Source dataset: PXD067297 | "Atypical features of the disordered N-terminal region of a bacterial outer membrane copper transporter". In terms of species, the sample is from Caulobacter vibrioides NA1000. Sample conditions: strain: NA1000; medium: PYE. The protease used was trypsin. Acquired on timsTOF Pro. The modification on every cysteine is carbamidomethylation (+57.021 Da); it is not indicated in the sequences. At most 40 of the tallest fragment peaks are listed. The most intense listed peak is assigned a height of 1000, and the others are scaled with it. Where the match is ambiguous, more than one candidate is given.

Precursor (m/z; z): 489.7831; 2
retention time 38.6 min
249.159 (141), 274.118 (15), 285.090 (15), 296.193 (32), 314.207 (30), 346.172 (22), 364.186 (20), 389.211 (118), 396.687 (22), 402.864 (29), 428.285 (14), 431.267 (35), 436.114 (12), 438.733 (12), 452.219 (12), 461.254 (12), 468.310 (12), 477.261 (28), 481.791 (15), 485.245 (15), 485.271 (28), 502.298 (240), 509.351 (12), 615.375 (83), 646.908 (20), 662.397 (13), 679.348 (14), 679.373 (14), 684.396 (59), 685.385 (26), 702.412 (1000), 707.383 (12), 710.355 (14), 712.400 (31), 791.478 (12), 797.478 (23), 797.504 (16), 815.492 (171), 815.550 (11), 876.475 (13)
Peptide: YLSLLVDR (very high, 99%)
Theoretical neutral mass: 977.5546 Da
Mass error: -3.0 ppm
Backbone bonds with an ion: 5 of 7
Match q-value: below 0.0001
Protein match: Succinate--CoA ligase [ADP-forming] subunit beta (sucC, B8GYZ1)
Observed mass: 977.552 Da
What each peak is: a2 249.159, int. LSL-H2O 296.193, int. LSL 314.207, b3-H2O 346.172, b3 364.186, y3 389.211, b4 477.261, y4-NH3 485.271, y4 502.298, y5 615.375, y6-H2O 684.396, y6-NH3 685.385, y6 702.412, y7-H2O 797.478, y7 815.492